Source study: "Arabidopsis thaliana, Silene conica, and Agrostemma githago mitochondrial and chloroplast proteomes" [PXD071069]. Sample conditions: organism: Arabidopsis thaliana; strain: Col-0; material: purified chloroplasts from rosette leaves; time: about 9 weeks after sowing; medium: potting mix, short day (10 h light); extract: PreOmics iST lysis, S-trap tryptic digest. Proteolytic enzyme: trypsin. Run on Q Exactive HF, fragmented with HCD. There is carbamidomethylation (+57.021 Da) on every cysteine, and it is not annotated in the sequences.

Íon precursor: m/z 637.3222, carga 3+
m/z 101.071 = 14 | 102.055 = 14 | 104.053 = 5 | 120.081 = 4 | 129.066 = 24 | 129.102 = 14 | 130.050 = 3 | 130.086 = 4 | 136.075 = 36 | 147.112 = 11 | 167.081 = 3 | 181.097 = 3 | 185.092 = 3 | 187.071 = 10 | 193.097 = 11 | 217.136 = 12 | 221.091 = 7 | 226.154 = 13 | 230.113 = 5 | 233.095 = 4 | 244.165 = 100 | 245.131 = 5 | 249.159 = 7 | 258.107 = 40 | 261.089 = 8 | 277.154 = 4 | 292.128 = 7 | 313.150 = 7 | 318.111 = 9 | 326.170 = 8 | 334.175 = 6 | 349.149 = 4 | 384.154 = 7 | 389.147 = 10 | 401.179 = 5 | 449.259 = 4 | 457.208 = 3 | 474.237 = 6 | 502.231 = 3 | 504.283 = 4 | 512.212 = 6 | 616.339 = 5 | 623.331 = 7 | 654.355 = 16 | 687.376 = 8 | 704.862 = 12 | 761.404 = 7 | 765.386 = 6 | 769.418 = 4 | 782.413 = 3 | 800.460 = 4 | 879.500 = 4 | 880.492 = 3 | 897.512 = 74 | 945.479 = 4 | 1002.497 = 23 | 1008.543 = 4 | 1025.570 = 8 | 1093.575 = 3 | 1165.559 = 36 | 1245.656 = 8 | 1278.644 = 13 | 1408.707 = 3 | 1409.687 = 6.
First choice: AGEMLYGYQPLATRDPK (confident, 99%)
Modifications: none; Monoisotopic mass: 1908.9404 Da; Error: +2.3 ppm; Bond coverage: 12 of 16; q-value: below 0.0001; Residues the ladder does not order: A1-G2, G7-Y8, T13-D15
What each peak is: 244.165 y2, 897.512 y8, 258.107 b3, 136.075 immonium Y, 129.066 b2, 654.355 int(PLATRD), 101.071 a2, 102.055 immonium E, 129.102 y1-18, 226.154 y2-18, 704.862 y12(2+), 217.136 int(ML-28), 147.112 y1, 193.097 int(YG-28), 389.147 b4, 187.071 int(GE), 318.111 int(GEM), 1025.570 y9, 687.376 y6, 1245.656 y11, 261.089 int(EM), 623.331 y11(2+), 292.128 int(YQ), 384.154 int(YGY), 249.159 int(LY-28), 761.404 y13(2+), 221.091 int(YG), 474.237 a5, 512.212 int(YGYQ), 334.175 int(LYG), 104.053 immonium M, 616.339 y5, 230.113 a3, 245.131 int(ML), 449.259 y8(2+), 349.149 int(GYQ), 130.086 y1-17, 504.283 y9-18(2+), 879.500 y8-18, 233.095 int(EM-28), 800.460 y7, 1008.543 y9-17, 277.154 int(LY), 880.492 y8-17, 502.231 b5, 1408.707 y12